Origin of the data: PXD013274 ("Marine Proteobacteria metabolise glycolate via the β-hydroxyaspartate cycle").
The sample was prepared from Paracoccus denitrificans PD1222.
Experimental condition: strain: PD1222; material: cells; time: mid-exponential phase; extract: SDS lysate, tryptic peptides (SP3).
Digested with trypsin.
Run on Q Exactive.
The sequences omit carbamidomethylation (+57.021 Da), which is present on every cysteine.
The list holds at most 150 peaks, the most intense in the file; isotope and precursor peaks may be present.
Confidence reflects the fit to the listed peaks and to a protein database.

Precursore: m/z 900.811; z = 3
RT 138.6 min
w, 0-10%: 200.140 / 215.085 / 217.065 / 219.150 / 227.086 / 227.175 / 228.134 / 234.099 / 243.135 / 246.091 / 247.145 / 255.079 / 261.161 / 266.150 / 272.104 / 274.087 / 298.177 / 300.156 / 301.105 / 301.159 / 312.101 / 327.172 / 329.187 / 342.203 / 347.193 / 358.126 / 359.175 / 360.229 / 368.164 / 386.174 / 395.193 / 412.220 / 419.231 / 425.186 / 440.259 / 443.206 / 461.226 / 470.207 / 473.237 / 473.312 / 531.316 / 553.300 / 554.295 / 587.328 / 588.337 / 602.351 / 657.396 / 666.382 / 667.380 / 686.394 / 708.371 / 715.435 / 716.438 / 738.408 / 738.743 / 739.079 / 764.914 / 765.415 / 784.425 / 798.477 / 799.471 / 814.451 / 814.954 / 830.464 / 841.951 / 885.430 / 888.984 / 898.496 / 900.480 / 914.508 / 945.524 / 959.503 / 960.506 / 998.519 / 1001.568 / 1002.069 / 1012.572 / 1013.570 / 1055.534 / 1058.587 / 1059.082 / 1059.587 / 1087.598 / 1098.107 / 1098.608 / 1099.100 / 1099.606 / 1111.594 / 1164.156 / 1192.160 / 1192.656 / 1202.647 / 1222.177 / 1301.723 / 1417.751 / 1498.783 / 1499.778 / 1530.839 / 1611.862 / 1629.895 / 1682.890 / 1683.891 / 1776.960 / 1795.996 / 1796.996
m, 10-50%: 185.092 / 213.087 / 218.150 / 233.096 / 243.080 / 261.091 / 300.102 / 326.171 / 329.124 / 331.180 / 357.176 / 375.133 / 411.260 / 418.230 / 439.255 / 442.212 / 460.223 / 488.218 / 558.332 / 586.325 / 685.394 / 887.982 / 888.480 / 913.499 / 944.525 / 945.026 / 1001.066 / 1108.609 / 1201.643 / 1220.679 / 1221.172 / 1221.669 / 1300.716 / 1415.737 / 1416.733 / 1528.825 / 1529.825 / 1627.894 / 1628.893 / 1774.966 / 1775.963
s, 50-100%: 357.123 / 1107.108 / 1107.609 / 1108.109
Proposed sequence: EMGGLPDLLFVIDVNKEDLAIAEAK
Chance of being right: 0.99
Alternative assignments: none found
Modifications: none; Formula: C121H198N28O39S; Calculated monoisotopic mass: 2699.4092 Da; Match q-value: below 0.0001; Observed mass: 2699.411 Da; Order not shown by the fragments: E1-M2, A24-K25
Labelled peaks:
ion	m/z
y(20)(2+) M+1	1107.609
y(20)(2+)	1107.108
b(4)-H2O	357.123
y(20)(2+) M+2	1108.109
LPD internal	326.171
a(2)	233.096
b(3)-H2O	300.102
PD-CO internal	185.092
y(14)	1528.825
y(4)	418.230
PDLLF internal	586.325
LPDL internal	439.255
y(13)	1415.737
PDLLFV internal	685.394
a(5)	460.223
PD internal	213.087
y(16)(2+)	887.982
y(11)	1201.643
b(2)-H2O	243.080
y(2)	218.150
y(14) M+1	1529.825
y(16)(2+) M+1	888.480
y(23)(2+) M+1	1221.172
y(15)	1627.894
y(15) M+1	1628.893
y(16)	1774.966
y(23)(2+)	1220.679
b(4)	375.133
y(20)(2+) M+3	1108.609
y(13) M+1	1416.733
y(16) M+1	1775.963
y(12)	1300.716
y(17)(2+)	944.525
y(17)(2+) M+1	945.026
b(2)	261.091
y(23)(2+) M+2	1221.669
b(5)	488.218
y(18)(2+)	1001.066
y(5)	531.316
y(3)	347.193
MGG internal	246.091
y(7)	715.435
y(9)	959.503
PDLLFV internal M+1	686.394
y(15)(2+)	814.451
GGL internal	228.134
b(4)-H2O M+1	358.126
y(19)(2+)	1058.587
y(6)	602.351
b(5)-H2O	470.207
y(11) M+1	1202.647
y(18)(2+) M+1	1001.568
y(19)(2+) M+1	1059.082
y(16)(2+) M+2	888.984
y(14) M+2	1530.839
y(12) M+1	1301.723
y(2)-H2O	200.140
MGGL internal	359.175
y(10)	1087.598
PDLLF internal M+1	587.328
LPD internal M+1	327.172
a(5) M+1	461.226
y(17)(2+) M+2	945.524
y(14)(2+)	764.914
y(15)(2+) M+1	814.954
y(20)-H2O(2+) M+1	1098.608
y(16) M+2	1776.960
y(18)(2+) M+2	1002.069
y(8)	830.464
y(4) M+1	419.231
LFV internal	360.229
y(20)-H2O(2+) M+2	1099.100
y(14)(2+) M+1	765.415
y(19)(2+) M+2	1059.587
y(23)(2+) M+3	1222.177
y(15) M+2	1629.895
a(2) M+1	234.099
DLA internal	300.156
b(3)-H2O M+1	301.105
y(9) M+1	960.506
LPDL internal M+1	440.259
LF internal	261.161
y(22)(2+)	1192.160
y(20)-H2O(2+) M+3	1099.606
y(22)(2+) M+1	1192.656
LLFV internal	473.312
DLL internal	342.203
PDLLF internal M+2	588.337
FV internal	247.145
y(13)(2+)	708.371
y(7) M+1	716.438
FV-CO internal	219.150
y(20)-H2O(2+)	1098.107
LL internal	227.175